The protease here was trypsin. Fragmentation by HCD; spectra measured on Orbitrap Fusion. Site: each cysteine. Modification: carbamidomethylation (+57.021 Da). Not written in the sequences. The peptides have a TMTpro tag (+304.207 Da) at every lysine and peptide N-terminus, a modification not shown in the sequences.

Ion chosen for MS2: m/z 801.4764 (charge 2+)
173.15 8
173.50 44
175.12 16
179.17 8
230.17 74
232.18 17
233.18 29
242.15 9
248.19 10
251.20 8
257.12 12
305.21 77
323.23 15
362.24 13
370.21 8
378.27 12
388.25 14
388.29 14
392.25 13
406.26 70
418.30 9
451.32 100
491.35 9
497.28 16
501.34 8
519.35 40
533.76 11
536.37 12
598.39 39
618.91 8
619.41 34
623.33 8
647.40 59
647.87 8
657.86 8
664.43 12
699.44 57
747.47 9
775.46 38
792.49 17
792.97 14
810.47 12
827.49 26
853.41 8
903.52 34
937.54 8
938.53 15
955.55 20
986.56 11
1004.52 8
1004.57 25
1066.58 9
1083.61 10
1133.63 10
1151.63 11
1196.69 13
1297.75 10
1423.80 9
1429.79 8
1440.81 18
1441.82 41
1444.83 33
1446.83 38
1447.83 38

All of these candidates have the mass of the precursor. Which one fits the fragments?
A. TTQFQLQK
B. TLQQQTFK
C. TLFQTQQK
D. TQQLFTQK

TLQQQTFK (B).

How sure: 99%
Annotation:
  451.32 y1
  305.21 intact tag
  406.26 b1
  647.40 b3
  699.44 y3
  519.35 b2
  598.39 y2
  775.46 b4
  619.41 a3
  903.52 b5
  827.49 y4
  1004.57 b6
  955.55 y5
  938.53 y5-NH3
  792.97 p-NH3²⁺
  1196.69 y7
  257.12 int(QQ)
  810.47 y4-NH3
  378.27 a1
  986.56 b6-H2O
  1151.63 b7
  1133.63 b7-H2O
  1083.61 y6
  1066.58 y6-NH3
  747.47 a4
  242.15 int(LQ)
  491.35 a2
  370.21 int(LQQ)
  937.54 y5-H2O
  501.34 b2-H2O